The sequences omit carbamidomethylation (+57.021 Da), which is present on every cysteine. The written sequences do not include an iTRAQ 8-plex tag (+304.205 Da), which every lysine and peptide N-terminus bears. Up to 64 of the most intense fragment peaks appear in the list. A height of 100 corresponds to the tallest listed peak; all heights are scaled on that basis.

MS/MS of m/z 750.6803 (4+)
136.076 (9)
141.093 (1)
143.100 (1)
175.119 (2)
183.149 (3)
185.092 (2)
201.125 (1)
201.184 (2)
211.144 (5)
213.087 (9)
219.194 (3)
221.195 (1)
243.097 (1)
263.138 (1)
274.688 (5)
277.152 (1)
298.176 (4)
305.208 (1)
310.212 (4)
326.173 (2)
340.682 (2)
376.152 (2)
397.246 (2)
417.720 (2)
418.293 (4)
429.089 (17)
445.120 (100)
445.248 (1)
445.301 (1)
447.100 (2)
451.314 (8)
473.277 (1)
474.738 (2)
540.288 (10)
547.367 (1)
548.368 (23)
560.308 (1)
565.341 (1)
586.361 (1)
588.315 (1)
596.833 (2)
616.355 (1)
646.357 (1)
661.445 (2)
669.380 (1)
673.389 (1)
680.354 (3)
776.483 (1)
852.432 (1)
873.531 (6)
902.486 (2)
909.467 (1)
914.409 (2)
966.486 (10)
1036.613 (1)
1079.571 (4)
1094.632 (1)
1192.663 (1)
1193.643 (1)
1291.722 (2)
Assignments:
451.31 y1 +K
548.37 y2 +P
274.69 y2²⁺
661.45 y3 +I
776.48 y4 +D
873.53 y5 +P
1036.61 y6 +Y
646.36 y20⁴⁺
418.29 b1 +I
565.34 b2 +M[Oxidation]
680.35 b3 +D
852.43 b5 +AT
966.49 b6 +N
1079.57 b7 +I
1192.66 b8 +L
1291.72 b9 +V
616.36 b3-CH4SO
902.49 b6-CH4SO
298.18 SPL internal
310.21 PLV internal
326.17 PDI internal
376.15 YPD internal
397.25 LVSP internal
473.28 PLVY internal
586.36 PLVYL internal
136.08 immonium Y
305.21 cleaved tag
ID: IM[Oxidation]DATNILVSPLVYLYPDIPK
Match confidence: 99%
Mods: oxidation on M2
Molecular formula: C126[13C]14H227N29[15N]2O38S
Mass error: +0.2 ppm

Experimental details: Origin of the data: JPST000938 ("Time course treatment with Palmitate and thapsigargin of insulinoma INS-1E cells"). Sample organism: Rattus rattus. Sample conditions: material: INS-1E insulinoma cells; strain: INS-1E. The protease used was trypsin. Spectra were recorded on LTQ Orbitrap Velos using HCD fragmentation.